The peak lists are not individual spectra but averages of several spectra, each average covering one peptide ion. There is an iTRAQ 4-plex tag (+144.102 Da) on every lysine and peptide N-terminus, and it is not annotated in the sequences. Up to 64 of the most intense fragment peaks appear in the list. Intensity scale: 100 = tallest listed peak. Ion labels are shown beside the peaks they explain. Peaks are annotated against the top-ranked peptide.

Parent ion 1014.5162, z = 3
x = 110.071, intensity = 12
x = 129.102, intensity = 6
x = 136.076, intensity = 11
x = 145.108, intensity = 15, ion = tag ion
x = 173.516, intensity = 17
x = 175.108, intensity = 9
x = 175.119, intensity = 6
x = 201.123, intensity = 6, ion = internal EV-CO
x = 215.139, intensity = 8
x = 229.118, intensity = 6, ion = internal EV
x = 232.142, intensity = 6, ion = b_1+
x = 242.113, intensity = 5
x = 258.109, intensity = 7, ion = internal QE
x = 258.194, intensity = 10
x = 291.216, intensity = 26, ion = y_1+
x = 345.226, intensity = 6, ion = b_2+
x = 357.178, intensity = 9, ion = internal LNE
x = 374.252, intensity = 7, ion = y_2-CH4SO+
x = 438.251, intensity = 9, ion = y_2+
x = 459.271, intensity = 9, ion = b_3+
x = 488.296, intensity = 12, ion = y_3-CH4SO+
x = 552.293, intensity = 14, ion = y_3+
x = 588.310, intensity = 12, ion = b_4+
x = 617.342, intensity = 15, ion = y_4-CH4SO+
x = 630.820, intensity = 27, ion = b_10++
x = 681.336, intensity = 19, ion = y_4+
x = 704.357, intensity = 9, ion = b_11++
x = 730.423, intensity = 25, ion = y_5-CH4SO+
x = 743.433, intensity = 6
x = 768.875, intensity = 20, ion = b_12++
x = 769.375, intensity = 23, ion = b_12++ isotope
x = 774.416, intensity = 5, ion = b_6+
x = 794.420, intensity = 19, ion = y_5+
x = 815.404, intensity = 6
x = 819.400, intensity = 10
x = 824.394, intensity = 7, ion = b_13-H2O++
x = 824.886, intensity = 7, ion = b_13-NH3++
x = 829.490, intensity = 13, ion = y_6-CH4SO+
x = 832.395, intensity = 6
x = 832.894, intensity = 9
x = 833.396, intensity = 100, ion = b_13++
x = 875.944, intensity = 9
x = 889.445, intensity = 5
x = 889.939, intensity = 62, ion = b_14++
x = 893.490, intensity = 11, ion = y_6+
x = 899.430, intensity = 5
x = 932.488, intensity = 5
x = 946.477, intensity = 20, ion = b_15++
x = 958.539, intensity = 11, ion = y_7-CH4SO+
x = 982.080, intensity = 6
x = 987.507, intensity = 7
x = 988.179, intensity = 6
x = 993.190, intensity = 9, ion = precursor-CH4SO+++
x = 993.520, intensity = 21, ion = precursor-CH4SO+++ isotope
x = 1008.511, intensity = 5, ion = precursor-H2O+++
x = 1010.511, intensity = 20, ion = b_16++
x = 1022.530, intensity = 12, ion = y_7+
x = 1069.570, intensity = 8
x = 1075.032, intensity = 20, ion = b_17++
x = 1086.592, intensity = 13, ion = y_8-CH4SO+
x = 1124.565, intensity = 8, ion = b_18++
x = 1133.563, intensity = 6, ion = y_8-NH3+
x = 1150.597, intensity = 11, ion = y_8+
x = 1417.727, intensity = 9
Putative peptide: SLNESVSRQDFEELIQEVIENM(+15.99)K, confident
Modified residues: oxidation on M22
Calculated monoisotopic mass: 3040.5267 Da
Intensity explained: 78%

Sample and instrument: The sample is from Plasmodium falciparum. Fragmentation | HCD.